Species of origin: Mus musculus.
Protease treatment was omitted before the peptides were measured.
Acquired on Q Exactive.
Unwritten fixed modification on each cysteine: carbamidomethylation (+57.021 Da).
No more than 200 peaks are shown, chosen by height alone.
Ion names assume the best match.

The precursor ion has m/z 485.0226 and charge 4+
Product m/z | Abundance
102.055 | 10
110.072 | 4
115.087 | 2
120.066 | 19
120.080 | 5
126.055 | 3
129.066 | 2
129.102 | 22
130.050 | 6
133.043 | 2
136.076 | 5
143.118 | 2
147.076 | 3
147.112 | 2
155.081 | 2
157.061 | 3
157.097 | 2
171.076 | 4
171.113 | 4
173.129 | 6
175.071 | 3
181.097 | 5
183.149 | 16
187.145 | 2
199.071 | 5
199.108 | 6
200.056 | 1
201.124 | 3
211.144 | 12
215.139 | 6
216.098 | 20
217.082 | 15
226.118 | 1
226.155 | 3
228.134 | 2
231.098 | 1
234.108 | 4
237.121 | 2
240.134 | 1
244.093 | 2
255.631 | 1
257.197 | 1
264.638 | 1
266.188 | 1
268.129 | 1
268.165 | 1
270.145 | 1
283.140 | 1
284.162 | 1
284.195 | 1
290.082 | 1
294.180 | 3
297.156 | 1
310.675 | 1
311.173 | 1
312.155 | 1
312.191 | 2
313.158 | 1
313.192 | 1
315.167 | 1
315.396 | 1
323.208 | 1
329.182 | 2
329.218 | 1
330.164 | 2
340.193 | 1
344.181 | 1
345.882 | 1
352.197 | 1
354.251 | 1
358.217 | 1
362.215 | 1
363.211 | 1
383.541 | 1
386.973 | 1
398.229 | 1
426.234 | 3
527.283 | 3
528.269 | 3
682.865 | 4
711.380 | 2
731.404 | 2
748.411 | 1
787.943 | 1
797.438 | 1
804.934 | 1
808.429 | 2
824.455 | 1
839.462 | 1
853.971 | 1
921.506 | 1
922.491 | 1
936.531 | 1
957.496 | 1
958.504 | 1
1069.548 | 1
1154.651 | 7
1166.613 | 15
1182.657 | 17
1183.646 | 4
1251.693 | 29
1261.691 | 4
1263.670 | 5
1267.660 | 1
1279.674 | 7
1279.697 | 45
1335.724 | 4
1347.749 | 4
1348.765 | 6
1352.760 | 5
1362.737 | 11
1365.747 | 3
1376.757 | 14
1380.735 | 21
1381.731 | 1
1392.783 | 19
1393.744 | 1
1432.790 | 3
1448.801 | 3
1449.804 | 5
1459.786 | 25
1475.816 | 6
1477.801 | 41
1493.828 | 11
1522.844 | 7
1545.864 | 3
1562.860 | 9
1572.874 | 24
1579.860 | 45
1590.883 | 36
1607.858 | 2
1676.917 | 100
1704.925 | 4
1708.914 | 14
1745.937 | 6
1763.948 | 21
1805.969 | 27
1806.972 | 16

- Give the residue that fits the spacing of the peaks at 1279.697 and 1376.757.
  The two peaks differ by 97.060; this matches proline (P), residue mass 97.053.

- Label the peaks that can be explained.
  102.06 → Imm-E
215.14 → y2-H2O
226.16 → b4²⁺
270.15 → b7³⁺
294.18 → int(IPT-H2O)
312.19 → int(IPT)
313.19 → int(IPT) isotope
323.21 → b3
329.18 → y3-H2O
330.16 → y3-NH3
344.18 → int(TEI)
354.25 → int(PKK)
426.23 → int(PTIN)
527.28 → int(PTINT)
711.38 → int(PKKNQD)
808.43 → b7
936.53 → b8
1166.61 → b10
1261.69 → b11-H2O
1279.70 → b11
1348.77 → a12
1376.76 → b12
1449.80 → a13
1459.79 → b13-H2O
1477.80 → b13
1572.87 → b14-H2O
1590.88 → b14
1704.93 → b15
1805.97 → b16
1806.97 → b16 isotope

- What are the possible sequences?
  1) PPKKNQDKTEIPTINTI [almost certain, 99%]

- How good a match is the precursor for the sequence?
  The calculated value is m/z 485.0230, and the resulting error is -0.8 ppm.

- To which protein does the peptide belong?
  Kappa-casein (CSN3, P02668, Bos taurus), residues 130 to 146.

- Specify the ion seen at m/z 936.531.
  That peak, m/z 936.531, is b8: the first 8 residues (PPKKNQDK), charge 1+.